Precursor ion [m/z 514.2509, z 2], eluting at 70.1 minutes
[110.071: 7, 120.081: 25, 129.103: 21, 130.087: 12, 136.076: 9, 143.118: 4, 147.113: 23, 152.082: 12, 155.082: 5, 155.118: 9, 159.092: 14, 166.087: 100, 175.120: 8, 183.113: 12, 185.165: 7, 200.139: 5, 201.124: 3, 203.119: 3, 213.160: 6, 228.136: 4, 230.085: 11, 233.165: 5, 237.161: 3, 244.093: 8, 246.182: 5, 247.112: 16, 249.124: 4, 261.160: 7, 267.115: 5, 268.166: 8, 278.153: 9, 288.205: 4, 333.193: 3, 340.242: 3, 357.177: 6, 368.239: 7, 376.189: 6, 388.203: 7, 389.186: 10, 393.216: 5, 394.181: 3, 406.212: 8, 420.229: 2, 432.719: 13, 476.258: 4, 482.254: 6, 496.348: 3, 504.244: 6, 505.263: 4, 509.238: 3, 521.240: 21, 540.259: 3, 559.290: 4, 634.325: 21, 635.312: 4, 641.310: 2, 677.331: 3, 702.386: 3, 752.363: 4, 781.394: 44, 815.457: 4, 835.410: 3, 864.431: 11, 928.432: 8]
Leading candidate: VM[Oxidation]FLDQMK (prob. 99%)
Mods: oxidation on M2
Calculated monoisotopic mass: 1026.4878 Da
Mass error: -0.6 ppm
Backbone bonds with an ion: 7 of 7
Source protein: Eukaryotic initiation factor 5C (778502, A0FDQ2)
Protein positions: 392-399
Precursor neutral mass: 1026.487 Da
Residues whose order the peaks leave open: none
Fragment annotation: 147.113: y1, 278.153: y2, 406.212: y3, 521.240: y4, 634.325: y5, 781.394: y6, 928.432: y7, 247.112: b2, 394.181: b3, 129.103: y1-H2O, 130.087: y1-NH3, 388.203: y3-H2O, 389.186: y3-NH3, 864.431: y7-CH4SO, 183.113: b2-CH4SO, 482.254: prec-CH4SO++, 357.177: LDQ internal, 376.189: FLD internal, 504.244: FLDQ internal, 120.081: imm(F)

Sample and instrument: In terms of species, the sample is from Bombyx mori. The sample: material: whole animal; time: pupa, day 3 post-pupation; stage: pupa. Protease: trypsin. MS instrument: Orbitrap Exploris 480 | fragmentation: HCD.